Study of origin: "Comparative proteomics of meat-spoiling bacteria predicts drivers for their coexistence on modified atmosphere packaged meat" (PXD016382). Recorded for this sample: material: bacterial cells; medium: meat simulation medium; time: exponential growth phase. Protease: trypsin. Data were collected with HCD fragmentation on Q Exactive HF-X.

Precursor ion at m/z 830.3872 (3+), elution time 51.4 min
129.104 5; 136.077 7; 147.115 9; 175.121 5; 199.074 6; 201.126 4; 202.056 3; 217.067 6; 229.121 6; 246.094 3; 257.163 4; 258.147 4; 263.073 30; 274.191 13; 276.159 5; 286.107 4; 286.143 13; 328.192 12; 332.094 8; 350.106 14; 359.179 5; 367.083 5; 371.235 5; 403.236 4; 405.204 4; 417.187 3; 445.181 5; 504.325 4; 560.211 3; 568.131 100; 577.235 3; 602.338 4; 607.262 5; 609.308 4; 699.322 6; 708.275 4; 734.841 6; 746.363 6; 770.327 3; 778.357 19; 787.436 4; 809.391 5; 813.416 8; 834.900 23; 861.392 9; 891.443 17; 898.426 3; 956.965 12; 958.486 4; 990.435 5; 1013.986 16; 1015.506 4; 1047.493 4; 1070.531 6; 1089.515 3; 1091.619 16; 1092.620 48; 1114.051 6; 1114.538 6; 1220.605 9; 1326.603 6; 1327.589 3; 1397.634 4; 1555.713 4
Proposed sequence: M(ox)DSLNMILSAAGQQDKYSDEEK
Confidence: 99%
Could also be: none in contention
PTMs: oxidation on M1
Formula: C102H165N27O41S2
Monoisotopic mass: 2488.1098 Da
Precursor error: +12.0 ppm
Bond coverage: 16 of 21
Stretches of unproven order: M1-D2, G12-D15, S18-D19
Ions assigned:
147.12,y1
276.16,y2
405.20,y3
607.26,y5
770.33,y6
898.43,y7
1326.60,y11
1397.63,y12
699.32,y12++
734.84,y13++
1555.71,y14
778.36,y14++
834.90,y15++
891.44,y16++
956.97,y17++
1013.99,y18++
1070.53,y19++
1114.05,y20++
263.07,b2
350.11,b3
577.24,b5
708.28,b6
129.10,y1-H2O
258.15,y2-H2O
199.07,b2-CH4SO
286.11,b3-CH4SO
332.09,b3-H2O
445.18,b4-H2O
560.21,b5-NH3
359.18,int(LNM)
136.08,Imm-Y